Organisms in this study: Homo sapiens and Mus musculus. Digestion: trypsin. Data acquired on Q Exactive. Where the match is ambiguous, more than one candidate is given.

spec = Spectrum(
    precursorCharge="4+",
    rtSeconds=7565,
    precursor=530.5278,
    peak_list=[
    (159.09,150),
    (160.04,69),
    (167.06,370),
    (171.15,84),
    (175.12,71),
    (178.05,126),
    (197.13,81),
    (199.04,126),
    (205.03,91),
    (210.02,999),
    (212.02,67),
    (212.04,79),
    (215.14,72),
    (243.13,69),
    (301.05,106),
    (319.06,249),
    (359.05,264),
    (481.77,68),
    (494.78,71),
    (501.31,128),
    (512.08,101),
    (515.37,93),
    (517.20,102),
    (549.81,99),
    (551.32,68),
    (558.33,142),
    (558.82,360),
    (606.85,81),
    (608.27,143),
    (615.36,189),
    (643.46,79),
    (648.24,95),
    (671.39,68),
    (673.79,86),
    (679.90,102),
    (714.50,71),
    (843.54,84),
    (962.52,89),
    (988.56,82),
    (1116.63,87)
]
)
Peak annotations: y10^2+ (558.82); y11^2+ (615.36); W immonium (159.09); y9^2+ (501.31); y10-18^2+ (549.81); b6 (648.24); y4 (515.37); y10 (1116.63); y7 (843.54); y11-17^2+ (606.85); y5 (643.46); y6 (714.50)
First choice: MSGGWELELN(deam)GTEAKLVRK
Confidence in the match: 98%
Runners-up: none close
Theoretical neutral mass: 2118.0779 Da | Mass error: +2.0 ppm | Share of listed intensity explained: 27% | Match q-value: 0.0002 | Taxon: Homo sapiens | Order taken from the database: M1-E6, L7-E8, G11-T12, L16-K19